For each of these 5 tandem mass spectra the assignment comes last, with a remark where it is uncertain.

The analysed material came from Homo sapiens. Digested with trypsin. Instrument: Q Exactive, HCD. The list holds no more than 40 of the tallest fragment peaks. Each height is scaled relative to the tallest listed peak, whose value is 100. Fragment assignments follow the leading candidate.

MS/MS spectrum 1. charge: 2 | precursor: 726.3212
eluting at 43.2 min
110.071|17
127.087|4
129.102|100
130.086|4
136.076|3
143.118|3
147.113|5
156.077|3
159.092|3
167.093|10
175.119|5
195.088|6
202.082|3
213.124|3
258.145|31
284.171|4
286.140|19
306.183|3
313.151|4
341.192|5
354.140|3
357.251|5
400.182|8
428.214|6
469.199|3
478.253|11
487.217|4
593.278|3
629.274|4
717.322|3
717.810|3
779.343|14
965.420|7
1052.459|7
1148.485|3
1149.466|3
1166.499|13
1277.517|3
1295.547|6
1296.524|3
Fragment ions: 110.071 = imm. H | 129.102 = a1 | 130.086 = y1-NH3 | 147.113 = y1 | 159.092 = imm. W | 167.093 = int(HG-CO) | 195.088 = int(HG) | 202.082 = int(NS) | 258.145 = a2 | 284.171 = y2 | 286.140 = b2 | 341.192 = y3 | 400.182 = b3 | 469.199 = b4-H2O | 478.253 = y4 | 487.217 = b4 | 593.278 = y5 | 717.322 = precursor-H2O²⁺ | 717.810 = precursor-NH3²⁺ | 779.343 = y7 | 965.420 = y8 | 1052.459 = y9 | 1148.485 = y10-H2O | 1149.466 = y10-NH3 | 1166.499 = y10 | 1277.517 = y11-H2O | 1295.547 = y11
Call: [Carbamidomethyl]-VENSWGEDHGHK (moderate)

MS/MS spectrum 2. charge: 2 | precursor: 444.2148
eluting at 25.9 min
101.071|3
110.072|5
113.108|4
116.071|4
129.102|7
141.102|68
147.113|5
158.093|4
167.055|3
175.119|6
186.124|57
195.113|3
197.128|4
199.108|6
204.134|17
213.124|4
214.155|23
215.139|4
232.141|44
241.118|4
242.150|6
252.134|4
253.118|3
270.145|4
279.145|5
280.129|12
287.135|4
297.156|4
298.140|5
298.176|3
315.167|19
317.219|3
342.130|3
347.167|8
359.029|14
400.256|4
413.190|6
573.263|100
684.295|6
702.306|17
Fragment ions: 158.093 = y1-NH3 | 175.119 = y1 | 186.124 = b1 | 232.141 = y2 | 287.135 = y5²⁺ | 297.156 = b2-H2O | 298.140 = b2-NH3 | 315.167 = b2 | 342.130 = int(PED) | 347.167 = y3 | 573.263 = y5 | 684.295 = y6-H2O | 702.306 = y6
Call: [Carbamidomethyl]-KEPEDGR (strong) / K[Carbamidomethyl]EPEDGR (very weak)
Theoretical neutral mass: 886.4145 Da
Mass error: +0.7 ppm
Protein match: Bleomycin hydrolase (BLMH, Q13867)
Species: Homo sapiens

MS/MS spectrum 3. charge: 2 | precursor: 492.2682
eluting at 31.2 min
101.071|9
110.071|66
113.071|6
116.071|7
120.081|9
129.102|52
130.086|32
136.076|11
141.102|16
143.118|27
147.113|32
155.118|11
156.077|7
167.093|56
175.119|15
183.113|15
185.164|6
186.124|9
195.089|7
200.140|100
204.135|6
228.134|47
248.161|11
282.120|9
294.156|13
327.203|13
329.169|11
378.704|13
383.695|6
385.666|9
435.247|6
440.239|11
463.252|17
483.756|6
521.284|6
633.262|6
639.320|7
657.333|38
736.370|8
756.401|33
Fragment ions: 110.071 = imm. H | 129.102 = y1-H2O | 130.086 = y1-NH3 | 147.113 = y1 | 200.140 = a2 | 228.134 = b2 | 248.161 = y2 | 282.120 = int(H[Carbamidomethyl]S) | 294.156 = int(VH[Carbamidomethyl]) | 327.203 = b3 | 329.169 = y6²⁺ | 378.704 = y7²⁺ | 435.247 = y8²⁺ | 463.252 = y5 | 483.756 = precursor-NH3²⁺ | 521.284 = b4 | 639.320 = y6-H2O | 657.333 = y6 | 736.370 = b7 | 756.401 = y7
Call: NLVH[Carbamidomethyl]SGATK (strong)
Theoretical neutral mass: 982.5196 Da
Mass error: +2.3 ppm
Protein match: Bleomycin hydrolase (BLMH, Q13867)
Species: Homo sapiens

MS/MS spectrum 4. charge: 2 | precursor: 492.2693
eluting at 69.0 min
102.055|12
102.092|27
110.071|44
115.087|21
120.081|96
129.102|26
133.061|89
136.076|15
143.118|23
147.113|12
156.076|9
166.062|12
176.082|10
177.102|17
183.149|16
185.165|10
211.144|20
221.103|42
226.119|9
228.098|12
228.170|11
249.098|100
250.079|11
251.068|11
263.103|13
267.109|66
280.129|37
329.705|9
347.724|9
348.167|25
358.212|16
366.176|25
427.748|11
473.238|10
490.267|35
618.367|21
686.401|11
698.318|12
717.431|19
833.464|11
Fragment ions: 102.055 = a1 | 110.071 = imm. H | 120.081 = imm. F | 133.061 = y1 | 183.149 = int(PL-CO) | 211.144 = int(PL) | 228.170 = int(VK) | 249.098 = b2-H2O | 263.103 = y2-NH3 | 267.109 = b2 | 280.129 = y2 | 348.167 = b3-H2O | 358.212 = int(PLF) | 366.176 = b3 | 427.748 = y7²⁺ | 473.238 = y4-NH3 | 490.267 = y4 | 618.367 = y5 | 686.401 = b6-H2O | 717.431 = y6 | 833.464 = b7-H2O
Call: EHVKPLFN (very strong)
Theoretical neutral mass: 982.5236 Da
Mass error: +0.4 ppm
Protein match: Bleomycin hydrolase (BLMH, Q13867)
Species: Homo sapiens
Termini: one end was not made by the enzyme

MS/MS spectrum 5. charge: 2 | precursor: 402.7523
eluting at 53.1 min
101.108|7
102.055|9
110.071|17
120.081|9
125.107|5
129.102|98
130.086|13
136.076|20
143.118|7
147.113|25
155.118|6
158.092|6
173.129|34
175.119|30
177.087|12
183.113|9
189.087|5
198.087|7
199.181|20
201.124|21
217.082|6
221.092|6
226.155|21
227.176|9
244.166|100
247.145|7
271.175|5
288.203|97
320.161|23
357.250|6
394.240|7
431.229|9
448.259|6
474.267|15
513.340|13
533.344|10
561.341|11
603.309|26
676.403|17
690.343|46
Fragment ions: 101.108 = a1 | 129.102 = y1-H2O | 130.086 = y1-NH3 | 136.076 = imm. Y | 147.113 = y1 | 226.155 = y2-H2O | 244.166 = y2 | 320.161 = int(YGV) | 357.250 = y3 | 394.240 = precursor-NH3²⁺ | 431.229 = b4-NH3 | 448.259 = b4 | 513.340 = y5 | 533.344 = a5 | 561.341 = b5 | 676.403 = y6
Call: KYGVIPK (very strong)
Theoretical neutral mass: 803.4905 Da
Mass error: -0.6 ppm
Protein match: Bleomycin hydrolase (BLMH, Q13867)
Species: Homo sapiens
Termini: one end was not made by the enzyme